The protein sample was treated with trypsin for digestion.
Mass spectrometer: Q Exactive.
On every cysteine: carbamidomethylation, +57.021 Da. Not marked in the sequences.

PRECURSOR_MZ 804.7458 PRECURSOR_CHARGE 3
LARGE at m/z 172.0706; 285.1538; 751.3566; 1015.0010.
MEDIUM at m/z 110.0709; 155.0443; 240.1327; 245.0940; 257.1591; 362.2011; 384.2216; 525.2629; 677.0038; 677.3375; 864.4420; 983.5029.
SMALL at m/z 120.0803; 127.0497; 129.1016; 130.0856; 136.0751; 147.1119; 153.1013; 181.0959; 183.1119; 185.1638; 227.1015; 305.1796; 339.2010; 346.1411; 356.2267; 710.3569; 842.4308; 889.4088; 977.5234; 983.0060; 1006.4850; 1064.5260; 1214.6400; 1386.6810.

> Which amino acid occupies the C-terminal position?
Lysine, K.

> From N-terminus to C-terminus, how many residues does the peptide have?
23 amino acid residues.

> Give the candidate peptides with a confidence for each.
1) GNLVPM(ox)TVQAGDHVLLPEYGGTK (99%)

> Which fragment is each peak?
110.0709 (immonium H), 129.1016 (y1-H2O), 130.0856 (y1-NH3), 136.0751 (immonium Y), 147.1119 (y1), 155.0443 (b2-NH3), 172.0706 (b2), 227.1015 (internal PE), 245.0940 (internal PM(ox)), 257.1591 (a3), 285.1538 (b3), 305.1796 (y3), 346.1411 (internal PM(ox)T), 356.2267 (a4), 362.2011 (y4), 384.2216 (b4), 525.2629 (y5), 751.3566 (y7), 842.4308 (y16 2+), 864.4420 (y8), 977.5234 (y9), 983.0060 (y19-CH4SO 2+), 983.5029 (y19-CH4SO 2+ isotope), 1006.4850 (y19-NH3 2+), 1015.0010 (y19 2+), 1064.5260 (y20 2+)

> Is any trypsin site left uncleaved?
Zero missed sites.

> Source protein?
10 kDa heat shock protein, mitochondrial (Bm13879, A0A1I9GCQ5), residues 113 to 135.

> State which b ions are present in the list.
b2, b3 and b4.